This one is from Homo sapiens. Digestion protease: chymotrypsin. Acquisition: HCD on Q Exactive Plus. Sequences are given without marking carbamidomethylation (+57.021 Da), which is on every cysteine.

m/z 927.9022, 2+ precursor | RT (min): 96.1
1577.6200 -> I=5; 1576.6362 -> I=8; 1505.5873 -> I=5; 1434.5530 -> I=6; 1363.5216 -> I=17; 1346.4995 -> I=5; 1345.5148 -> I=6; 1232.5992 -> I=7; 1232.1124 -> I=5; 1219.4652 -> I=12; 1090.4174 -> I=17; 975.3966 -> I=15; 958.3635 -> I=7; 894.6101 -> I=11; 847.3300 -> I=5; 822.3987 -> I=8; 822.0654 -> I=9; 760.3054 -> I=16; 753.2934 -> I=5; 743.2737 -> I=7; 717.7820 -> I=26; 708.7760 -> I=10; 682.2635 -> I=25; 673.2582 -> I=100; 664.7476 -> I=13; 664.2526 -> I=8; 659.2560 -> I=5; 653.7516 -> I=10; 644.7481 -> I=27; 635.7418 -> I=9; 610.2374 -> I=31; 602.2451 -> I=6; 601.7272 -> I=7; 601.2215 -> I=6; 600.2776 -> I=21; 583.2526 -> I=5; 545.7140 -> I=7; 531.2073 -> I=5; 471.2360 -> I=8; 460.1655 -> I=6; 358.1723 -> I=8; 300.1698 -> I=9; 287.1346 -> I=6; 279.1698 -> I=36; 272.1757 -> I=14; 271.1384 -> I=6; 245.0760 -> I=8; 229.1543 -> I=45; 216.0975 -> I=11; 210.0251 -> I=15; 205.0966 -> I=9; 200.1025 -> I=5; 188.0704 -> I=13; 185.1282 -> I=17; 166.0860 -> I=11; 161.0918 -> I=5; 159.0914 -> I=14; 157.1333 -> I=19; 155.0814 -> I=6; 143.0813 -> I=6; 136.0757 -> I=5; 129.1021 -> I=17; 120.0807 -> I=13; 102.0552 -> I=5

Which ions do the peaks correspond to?
102.0552,E immonium
120.0807,F immonium
159.0914,W immonium
166.0860,y(1)
200.1025,int GAA
216.0975,int SGA
271.1384,int GAAA
272.1757,a(2)
279.1698,y(2)
287.1346,int SGAA
300.1698,b(2)
460.1655,int SQDE
471.2360,b(4)
583.2526,b(5)-NH3
600.2776,b(5)
743.2737,b(6)-NH3
760.3054,b(6)
847.3300,b(7)
958.3635,b(8)-NH3
975.3966,b(8)
1090.4174,b(9)
1219.4652,b(10)
1345.5148,b(12)-H2O
1346.4995,b(12)-NH3
1363.5216,b(12)
1434.5530,b(13)
1505.5873,b(14)
1576.6362,b(15)

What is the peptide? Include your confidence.
WLGNECSQDESGAAAIF, near certain

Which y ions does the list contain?
y1 and y2.

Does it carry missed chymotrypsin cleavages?
2 skipped, after W1 and L2.